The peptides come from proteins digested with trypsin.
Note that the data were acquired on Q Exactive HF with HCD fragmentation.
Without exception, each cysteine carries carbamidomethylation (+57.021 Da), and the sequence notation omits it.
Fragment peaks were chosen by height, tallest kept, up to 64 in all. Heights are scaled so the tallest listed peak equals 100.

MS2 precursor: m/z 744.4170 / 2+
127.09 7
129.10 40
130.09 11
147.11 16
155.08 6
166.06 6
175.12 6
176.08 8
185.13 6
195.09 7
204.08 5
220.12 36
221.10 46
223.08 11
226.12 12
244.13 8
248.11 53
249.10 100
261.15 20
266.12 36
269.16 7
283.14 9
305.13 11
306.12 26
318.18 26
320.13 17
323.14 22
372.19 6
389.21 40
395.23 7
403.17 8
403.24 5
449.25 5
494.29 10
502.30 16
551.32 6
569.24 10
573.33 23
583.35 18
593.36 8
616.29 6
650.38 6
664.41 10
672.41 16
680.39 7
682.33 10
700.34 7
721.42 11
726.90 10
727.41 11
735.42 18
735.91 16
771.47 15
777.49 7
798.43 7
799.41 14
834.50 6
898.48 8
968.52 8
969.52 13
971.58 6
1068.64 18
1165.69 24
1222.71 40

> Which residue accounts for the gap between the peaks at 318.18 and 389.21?
The match is alanine (A): gap 71.03, residue mass 71.04.

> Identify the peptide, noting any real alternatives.
QHGPPSIVVAIAGNK
P(correct): 99%

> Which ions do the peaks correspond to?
{"y1": 147.11, "y2": 261.15, "y3": 318.18, "y4": 389.21, "y5": 502.30, "y6": 573.33, "y8": 771.47, "y10": 971.58, "y11": 1068.64, "y12": 1165.69, "y12++": 583.35, "y13": 1222.71, "y14++": 680.39, "b2": 266.12, "b3": 323.14, "y1-H2O": 129.10, "y1-NH3": 130.09, "y2-NH3": 244.13, "y4-NH3": 372.19, "b2-H2O": 248.11, "b2-NH3": 249.10, "b3-H2O": 305.13, "b3-NH3": 306.12, "b4-NH3": 403.17, "b7-NH3": 700.34, "b8-H2O": 798.43, "b8-NH3": 799.41, "b9-NH3": 898.48, "b9-H2O++": 449.25, "b10-NH3": 969.52, "prec-H2O++": 735.42, "prec-NH3++": 735.91, "internal GP-CO": 127.09, "internal GP": 155.08, "internal AI": 185.13, "internal HG": 195.09, "internal PPSI": 395.23, "internal PPSIV": 494.29, "internal PPSIVV": 593.36}

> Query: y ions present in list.
y1, y2, y3, y4, y5, y6, y8, y10, y11, y12, y13 and y14.

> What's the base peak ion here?
Peak at m/z 249.10, assigned b2-NH3: the first 2 residues (QH), charge 1+ after loss of ammonia.

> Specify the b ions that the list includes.
b2 and b3.